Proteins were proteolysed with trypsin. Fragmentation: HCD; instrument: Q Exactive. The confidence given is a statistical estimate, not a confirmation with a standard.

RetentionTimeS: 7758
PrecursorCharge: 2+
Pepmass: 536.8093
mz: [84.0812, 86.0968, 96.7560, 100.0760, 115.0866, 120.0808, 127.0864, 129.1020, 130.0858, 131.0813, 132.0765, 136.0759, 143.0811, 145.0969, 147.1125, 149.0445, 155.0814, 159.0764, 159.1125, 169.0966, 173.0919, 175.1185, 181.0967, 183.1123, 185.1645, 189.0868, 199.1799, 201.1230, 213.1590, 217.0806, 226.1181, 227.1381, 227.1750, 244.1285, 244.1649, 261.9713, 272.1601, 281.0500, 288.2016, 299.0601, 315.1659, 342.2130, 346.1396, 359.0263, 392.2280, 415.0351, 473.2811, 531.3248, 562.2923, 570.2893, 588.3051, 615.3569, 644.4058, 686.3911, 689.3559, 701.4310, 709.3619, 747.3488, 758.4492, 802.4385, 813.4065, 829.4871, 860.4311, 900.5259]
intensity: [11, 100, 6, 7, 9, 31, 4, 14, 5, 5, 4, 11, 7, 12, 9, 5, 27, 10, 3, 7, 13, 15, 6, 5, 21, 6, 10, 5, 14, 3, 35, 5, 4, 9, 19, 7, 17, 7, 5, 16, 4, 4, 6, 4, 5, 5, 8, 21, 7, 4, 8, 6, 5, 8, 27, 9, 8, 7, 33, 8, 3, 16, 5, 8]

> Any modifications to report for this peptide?
Negative.

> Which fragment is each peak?
175.12 (y1), 531.32 (y5), 644.41 (y6), 701.43 (y7), 758.45 (y8), 829.49 (y9), 900.53 (y10), 173.09 (b2), 244.13 (b3), 315.17 (b4), 342.21 (y7-H2O(2+)), 155.08 (b2-H2O), 226.12 (b3-H2O), 145.10 (a2), 115.09 (int. AA-CO), 143.08 (int. AA), 183.11 (int. SI-H2O), 185.16 (int. IV-CO), 201.12 (int. SI), 213.16 (int. IV), 86.10 (immonium L/I)

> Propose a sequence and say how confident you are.
ATAAGGLGSIVR
P(correct): 99%

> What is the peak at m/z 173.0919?
m/z: 173.0919 | Ion: b2 | Description: the first 2 residues (AT), charge 1+

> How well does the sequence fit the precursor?
The theoretical value, m/z 536.8091, yields a relative error of +0.4 ppm.

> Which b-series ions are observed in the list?
b2, b3 and b4.

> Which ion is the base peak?
The ion at m/z 86.0968 is immonium L/I, corresponding to the immonium ion of leucine or isoleucine.